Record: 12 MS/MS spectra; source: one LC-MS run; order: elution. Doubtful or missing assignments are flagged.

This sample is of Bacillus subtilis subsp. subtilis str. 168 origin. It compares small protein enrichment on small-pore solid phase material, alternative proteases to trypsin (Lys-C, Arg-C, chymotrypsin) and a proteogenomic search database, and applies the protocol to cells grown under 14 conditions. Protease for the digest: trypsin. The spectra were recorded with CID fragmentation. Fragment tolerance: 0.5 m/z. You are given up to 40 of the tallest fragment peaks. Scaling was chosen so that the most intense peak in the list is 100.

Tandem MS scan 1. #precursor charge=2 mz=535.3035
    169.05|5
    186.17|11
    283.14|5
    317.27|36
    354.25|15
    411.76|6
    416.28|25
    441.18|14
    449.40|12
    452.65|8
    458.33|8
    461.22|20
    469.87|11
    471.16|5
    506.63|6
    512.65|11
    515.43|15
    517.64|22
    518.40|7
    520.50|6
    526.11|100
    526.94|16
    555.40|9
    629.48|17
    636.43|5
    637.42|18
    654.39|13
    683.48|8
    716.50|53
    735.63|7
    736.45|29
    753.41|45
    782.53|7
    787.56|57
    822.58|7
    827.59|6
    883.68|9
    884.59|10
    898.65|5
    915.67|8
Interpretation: GPQASNVVK[Carbamidomethyl]L 0.90
Modified residues: carbamidomethylation on K9
Theoretical neutral mass: 1068.5928 Da
Fragment assignments: {"precursor-H2O^2": 526.11, "y7": 787.56, "y6": 716.50, "b8": 753.41, "y2": 317.27, "b8-NH3": 736.45, "y3": 416.28, "b7-NH3": 637.42, "y5": 629.48, "y4": 515.43, "b4": 354.25, "b5": 441.18, "b7": 654.39, "y8-H2O^2": 449.40, "b9^2": 469.87, "b6": 555.40, "y8": 915.67, "y8^2": 458.33, "y8-NH3": 898.65, "b3": 283.14, "b7-H2O": 636.43}

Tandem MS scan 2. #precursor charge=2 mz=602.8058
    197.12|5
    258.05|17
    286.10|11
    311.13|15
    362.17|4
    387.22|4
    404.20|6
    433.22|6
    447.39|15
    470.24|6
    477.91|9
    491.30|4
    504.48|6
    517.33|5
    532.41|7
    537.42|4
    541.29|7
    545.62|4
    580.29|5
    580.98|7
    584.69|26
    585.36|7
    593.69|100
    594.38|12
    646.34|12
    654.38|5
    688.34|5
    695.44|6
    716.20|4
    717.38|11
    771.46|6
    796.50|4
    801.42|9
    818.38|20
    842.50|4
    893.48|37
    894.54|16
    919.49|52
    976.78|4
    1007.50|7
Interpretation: [Carbamidomethyl]-DLTTAEIEQK 0.55; D[Carbamidomethyl]LTTAEIEQK 0.10; something unlisted 0.35
Positional isomers that this scan does not fully resolve.
Fragment assignments under the best match: {"precursor-H2O^2": 593.69, "y8": 919.49, "y7": 818.38, "a2 or y2-NH3": 258.05, "y5": 646.34, "b2": 286.10, "y6": 717.38, "b7": 801.42, "b5-H2O": 541.29, "b4-H2O": 470.24, "y3": 404.20, "y4": 517.33, "b6": 688.34}

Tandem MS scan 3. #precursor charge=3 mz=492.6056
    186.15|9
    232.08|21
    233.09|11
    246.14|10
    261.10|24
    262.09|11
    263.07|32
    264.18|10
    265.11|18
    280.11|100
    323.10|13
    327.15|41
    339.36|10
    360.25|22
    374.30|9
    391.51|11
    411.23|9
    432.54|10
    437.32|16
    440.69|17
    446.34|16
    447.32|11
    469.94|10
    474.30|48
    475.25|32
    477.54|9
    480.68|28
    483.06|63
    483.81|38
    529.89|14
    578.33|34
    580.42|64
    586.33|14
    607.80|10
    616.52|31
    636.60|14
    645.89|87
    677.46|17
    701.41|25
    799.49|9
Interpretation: ANMTK[Carbamidomethyl]PVVGFIGGK 0.60; ANM[Carbamidomethyl]TKPVVGFIGGK 0.05; [Carbamidomethyl]-ANMTKPVVGFIGGK 0.05; something unlisted 0.30
Positional isomers that this scan does not fully resolve.
Fragment assignments under the best match: {"y12^2": 645.89, "y11^2": 580.42, "y6": 578.33, "y3": 261.10, "y7": 677.46, "y9^2": 437.32, "y10^2": 529.89, "b5-NH3": 586.33, "y7^2": 339.36, "b2 or y2-H2O": 186.15, "y4": 374.30, "b7": 799.49}

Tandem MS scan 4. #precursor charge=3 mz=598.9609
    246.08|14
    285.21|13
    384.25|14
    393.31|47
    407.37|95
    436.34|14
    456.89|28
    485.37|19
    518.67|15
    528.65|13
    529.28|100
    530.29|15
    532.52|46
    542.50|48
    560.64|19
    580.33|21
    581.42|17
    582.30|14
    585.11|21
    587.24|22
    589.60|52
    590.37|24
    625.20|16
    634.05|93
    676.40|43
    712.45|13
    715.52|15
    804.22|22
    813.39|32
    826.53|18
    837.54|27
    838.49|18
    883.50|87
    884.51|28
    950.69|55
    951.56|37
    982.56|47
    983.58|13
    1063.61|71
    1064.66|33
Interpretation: [Carbamidomethyl]-AREDFHVGNLYFNR 0.70; something unlisted 0.30
Fragment assignments: {"b4": 529.28, "b6^2": 407.37, "y10^2": 634.05, "y7": 883.50, "b9^2": 542.50, "y8": 982.56, "b5": 676.40, "b6": 813.39, "y7 isotope": 884.51, "b7^2": 456.89, "y9^2": 560.64, "b8^2": 485.37, "y6": 826.53, "b4 isotope": 530.29, "y3": 436.34, "b2": 285.21, "y5": 712.45, "y8 isotope": 983.58}

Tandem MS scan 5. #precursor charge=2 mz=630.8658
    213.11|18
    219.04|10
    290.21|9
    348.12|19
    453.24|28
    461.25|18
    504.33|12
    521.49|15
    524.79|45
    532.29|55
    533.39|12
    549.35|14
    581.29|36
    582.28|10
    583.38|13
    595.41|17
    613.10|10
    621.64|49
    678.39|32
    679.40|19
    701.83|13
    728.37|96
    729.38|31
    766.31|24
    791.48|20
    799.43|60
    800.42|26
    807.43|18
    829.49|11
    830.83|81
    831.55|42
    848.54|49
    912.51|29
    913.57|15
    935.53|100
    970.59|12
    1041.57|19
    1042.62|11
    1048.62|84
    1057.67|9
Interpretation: VLISGIETM[Carbamidomethyl]IK 0.55; VLISGIETMIK[Carbamidomethyl] 0.15; something unlisted 0.30
Positional isomers that this scan does not fully resolve.
Fragment assignments under the best match: {"y8": 935.53, "y9": 1048.62, "y4-NH3": 532.29, "precursor-H2O^2": 621.64, "y7": 848.54, "y9^2": 524.79, "y10^2": 581.29, "y5": 678.39, "y6": 791.48, "b2": 213.11, "y4": 549.35, "b6": 583.38, "y4-NH3 isotope": 533.39}

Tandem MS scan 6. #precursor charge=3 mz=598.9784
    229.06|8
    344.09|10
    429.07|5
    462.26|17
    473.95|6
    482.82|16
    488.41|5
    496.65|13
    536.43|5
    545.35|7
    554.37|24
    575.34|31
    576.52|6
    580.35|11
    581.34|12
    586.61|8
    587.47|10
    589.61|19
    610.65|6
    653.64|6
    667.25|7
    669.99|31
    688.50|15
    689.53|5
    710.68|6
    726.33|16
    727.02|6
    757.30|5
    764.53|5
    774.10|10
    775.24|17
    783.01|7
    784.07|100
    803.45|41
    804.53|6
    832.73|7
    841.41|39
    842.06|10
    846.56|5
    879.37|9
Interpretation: LDDIGH[Carbamidomethyl]NGLDLISEVK 0.70; something unlisted 0.30
Fragment assignments: {"y14^2": 784.07, "y7": 803.45, "y15^2": 841.41, "y12^2": 669.99, "y5": 575.34, "b10^2": 554.37, "y4": 462.26, "b14^2 or y14-H2O^2": 775.24, "y13^2": 726.33, "y6": 688.50, "b9^2": 496.65, "b3": 344.09, "b8": 879.37, "b12^2": 667.25, "b10-H2O^2": 545.35, "y7 isotope": 804.53, "y5 isotope": 576.52, "y6 isotope": 689.53}

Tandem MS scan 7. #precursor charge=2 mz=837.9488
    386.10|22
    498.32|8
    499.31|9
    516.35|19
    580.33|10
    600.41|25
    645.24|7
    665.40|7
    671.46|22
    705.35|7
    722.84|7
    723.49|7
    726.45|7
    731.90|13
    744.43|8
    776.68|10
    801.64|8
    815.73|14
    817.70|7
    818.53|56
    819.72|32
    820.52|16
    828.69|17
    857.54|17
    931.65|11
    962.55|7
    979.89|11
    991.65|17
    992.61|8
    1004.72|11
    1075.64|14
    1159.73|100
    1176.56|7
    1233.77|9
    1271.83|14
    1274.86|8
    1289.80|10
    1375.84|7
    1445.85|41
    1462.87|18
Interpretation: VISTDPMIFATIRPN 0.99
Modified residues: none
Theoretical neutral mass: 1673.8811 Da
Cleavage: one end was not made by the enzyme
Fragment assignments: {"y10": 1159.73, "y7": 818.53, "b13": 1445.85, "y7 isotope": 819.72, "y5": 600.41, "y3": 386.10, "y6": 671.46, "b5": 516.35, "y13": 1462.87, "b8": 857.54, "b12-H2O": 1271.83, "b10": 1075.64, "y13^2": 731.90, "b9": 1004.72, "y8": 931.65, "b12": 1289.80, "y10^2": 580.33, "y4": 499.31, "y11": 1274.86, "b7": 744.43, "b5-H2O": 498.32, "y7-NH3": 801.64, "y12": 1375.84, "b11": 1176.56, "b7-H2O": 726.45}

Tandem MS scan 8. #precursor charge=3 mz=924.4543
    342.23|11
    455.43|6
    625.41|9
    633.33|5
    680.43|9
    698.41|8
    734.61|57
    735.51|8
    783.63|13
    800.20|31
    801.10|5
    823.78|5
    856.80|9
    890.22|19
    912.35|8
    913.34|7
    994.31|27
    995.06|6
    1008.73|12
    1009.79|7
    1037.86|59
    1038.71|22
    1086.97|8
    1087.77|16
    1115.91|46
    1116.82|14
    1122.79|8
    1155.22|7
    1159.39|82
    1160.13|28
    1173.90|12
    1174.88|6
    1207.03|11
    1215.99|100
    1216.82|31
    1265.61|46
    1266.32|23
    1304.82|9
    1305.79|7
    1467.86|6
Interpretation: NQVLSGVSFQLMPGEVHALMGEN[Deamidated]GAGK 0.80; something unlisted 0.20
Fragment assignments: {"y24^2": 1215.99, "y23^2": 1159.39, "y20^2": 1037.86, "y15^2": 734.61, "y25^2": 1265.61, "y22^2": 1115.91, "y16^2": 800.20, "y19^2": 994.31, "b11": 1173.90, "b3": 342.23, "y24-H2O^2 or y24-NH3^2": 1207.03, "y17^2": 856.80, "b7-H2O": 680.43, "b12": 1304.82, "b7": 698.41, "y21^2": 1086.97, "b12 isotope": 1305.79, "y15": 1467.86, "b11 isotope": 1174.88, "b4": 455.43, "y7": 633.33}

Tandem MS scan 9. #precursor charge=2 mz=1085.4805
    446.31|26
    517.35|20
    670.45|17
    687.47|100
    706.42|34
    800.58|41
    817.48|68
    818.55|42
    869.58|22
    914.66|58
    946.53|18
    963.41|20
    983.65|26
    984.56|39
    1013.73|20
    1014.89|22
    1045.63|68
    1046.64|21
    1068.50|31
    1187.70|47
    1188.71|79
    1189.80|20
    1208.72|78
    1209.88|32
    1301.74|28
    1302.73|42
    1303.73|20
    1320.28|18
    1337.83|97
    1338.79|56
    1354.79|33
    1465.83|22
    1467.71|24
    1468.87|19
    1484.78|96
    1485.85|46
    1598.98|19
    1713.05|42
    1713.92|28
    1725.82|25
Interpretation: [Carbamidomethyl]-FIC[Carbamidomethyl]DIYNPDGTPFEGDPR 0.35; something unlisted 0.65
Fragment assignments: {"y7": 817.48, "y11": 1187.70, "y7 isotope": 818.55, "b5": 706.42, "y12": 1301.74, "b7": 983.65, "b6": 869.58}

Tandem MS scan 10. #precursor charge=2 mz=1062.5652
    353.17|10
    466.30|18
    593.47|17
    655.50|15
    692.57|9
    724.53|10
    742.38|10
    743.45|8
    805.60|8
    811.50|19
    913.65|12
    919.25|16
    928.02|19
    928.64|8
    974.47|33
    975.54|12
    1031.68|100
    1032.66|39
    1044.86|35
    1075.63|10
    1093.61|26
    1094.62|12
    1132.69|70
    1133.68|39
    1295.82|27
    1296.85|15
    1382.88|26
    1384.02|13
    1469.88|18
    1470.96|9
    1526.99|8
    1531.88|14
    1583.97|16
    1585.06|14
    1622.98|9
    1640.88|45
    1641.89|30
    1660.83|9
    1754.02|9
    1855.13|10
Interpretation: [Carbamidomethyl]-IVTIGGGSSYTPELVEGFIK 0.60; something unlisted 0.40
Fragment assignments: {"y9": 1031.68, "y10": 1132.69, "y16": 1640.88, "y10 isotope": 1133.68, "y9 isotope": 1032.66, "y16 isotope": 1641.89, "y11": 1295.82, "b11": 1093.61, "y12": 1382.88, "y18^2": 928.02, "b9-H2O": 811.50, "b4-H2O": 466.30, "y13": 1469.88, "y5": 593.47, "y18-H2O^2": 919.25, "y15": 1583.97, "y11 isotope": 1296.85, "b7": 655.50, "y15 isotope": 1585.06, "b15": 1531.88, "y12 isotope": 1384.02, "b11 isotope": 1094.62, "y18": 1855.13, "b11-H2O": 1075.63, "b8": 742.38, "b8-H2O": 724.53, "y17": 1754.02, "y6": 692.57, "y13 isotope": 1470.96, "y16-H2O": 1622.98, "b16": 1660.83, "y14": 1526.99, "y7": 805.60}

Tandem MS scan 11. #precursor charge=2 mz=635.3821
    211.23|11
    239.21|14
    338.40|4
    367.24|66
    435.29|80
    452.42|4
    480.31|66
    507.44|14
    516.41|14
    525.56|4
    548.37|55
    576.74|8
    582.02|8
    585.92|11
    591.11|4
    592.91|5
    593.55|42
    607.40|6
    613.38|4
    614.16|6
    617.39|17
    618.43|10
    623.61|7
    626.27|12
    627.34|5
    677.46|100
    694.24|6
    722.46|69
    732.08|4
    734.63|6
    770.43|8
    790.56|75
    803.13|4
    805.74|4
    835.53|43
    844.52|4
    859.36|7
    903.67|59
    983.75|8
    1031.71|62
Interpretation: [Delta:H(2)C(2)]-VLQLLELPYR 0.85; something unlisted 0.15
Modified residues: an acetaldehyde adduct on the N-terminus
Theoretical neutral mass: 1268.7493 Da
Fragment assignments: {"y5": 677.46, "y3": 435.29, "y6": 790.56, "b6": 722.46, "b3": 367.24, "b4": 480.31, "y8": 1031.71, "y7": 903.67, "y4": 548.37, "b7": 835.53, "b5": 593.55, "y8-H2O^2": 507.44, "b2": 239.21, "y8^2": 516.41, "precursor-H2O^2": 626.27, "a2": 211.23, "y2": 338.40}

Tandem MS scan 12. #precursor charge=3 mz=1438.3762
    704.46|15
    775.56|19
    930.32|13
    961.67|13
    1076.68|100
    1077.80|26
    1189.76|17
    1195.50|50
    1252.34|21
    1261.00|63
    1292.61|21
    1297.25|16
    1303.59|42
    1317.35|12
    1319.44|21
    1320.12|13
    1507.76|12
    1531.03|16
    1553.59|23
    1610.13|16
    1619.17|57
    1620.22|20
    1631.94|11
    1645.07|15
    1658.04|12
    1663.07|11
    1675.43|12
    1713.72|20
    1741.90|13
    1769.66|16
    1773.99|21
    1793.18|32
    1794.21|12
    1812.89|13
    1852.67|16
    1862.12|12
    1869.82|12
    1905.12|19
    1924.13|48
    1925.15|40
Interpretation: TTDVTGIIHLPEGVEMVMPGDN[Deamidated]TEMNVELISTIAIEEGTR 0.55; TTDVTGIIHLPEGVEMVMPGDNTEMN[Deamidated]VELISTIAIEEGTR 0.15; TTDVTGIIHLPEGVEMVMPGDNTEMNVELISTIAIEEGTR isolated at M+1 0.05; something unlisted 0.25
Fragment assignments under the best match: {"y10": 1076.68, "y23^2 or b24-H2O^2": 1261.00, "b30^2": 1619.17, "y22^2": 1195.50, "b18": 1924.13, "b18 isotope": 1925.15, "b17": 1793.18, "y10 isotope": 1077.80, "y23-H2O^2": 1252.34, "b32^2": 1713.72, "y7": 775.56, "y17": 1905.12, "y11": 1189.76, "y14": 1531.03, "y6": 704.46, "y15": 1645.07, "b35^2": 1862.12, "b17 isotope": 1794.21, "y30^2": 1631.94, "b31^2": 1663.07}